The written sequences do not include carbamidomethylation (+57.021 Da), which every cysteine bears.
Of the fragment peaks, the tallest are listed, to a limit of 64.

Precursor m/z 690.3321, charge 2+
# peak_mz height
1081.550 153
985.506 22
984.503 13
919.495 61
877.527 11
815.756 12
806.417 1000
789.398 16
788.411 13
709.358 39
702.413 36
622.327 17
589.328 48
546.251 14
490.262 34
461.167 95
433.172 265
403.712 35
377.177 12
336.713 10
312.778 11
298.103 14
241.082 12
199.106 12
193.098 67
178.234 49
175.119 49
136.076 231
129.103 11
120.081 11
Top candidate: [-17.0265]-QEGYIPSNYVAR (firm)
Modifications: cyclisation to pyroglutamate on the N-terminus; Mass error: -1.5 ppm; Share of listed intensity explained: 78%; Bond coverage: 7 of 11; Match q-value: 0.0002; Neutral mass: 1378.650 Da; Residues the ladder does not order: Q1-E2, N8-A11
Fragment annotation: 175.119 = y1+ | 622.327 = y5+ | 709.358 = y6+ | 806.417 = y7+ | 403.712 = y7++ | 919.495 = y8+ | 241.082 = b2+ | 298.103 = b3+ | 461.167 = b4+ | 788.411 = y7-H2O+ | 789.398 = y7-NH3+ | 433.172 = a4+ | 136.076 = immonium Y

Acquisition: Species listed for the study: Spodoptera frugiperda and Trichoplusia ni. The sample: strain: High Five; material: cells; extract: tryptic peptides, high pH reversed-phase prefractionated; method: MaxQuant Andromeda peak list, HCD FTMS. The digesting enzyme was trypsin. Processing: isotope clusters collapsed and converted to charge 1; other peaks left as measured.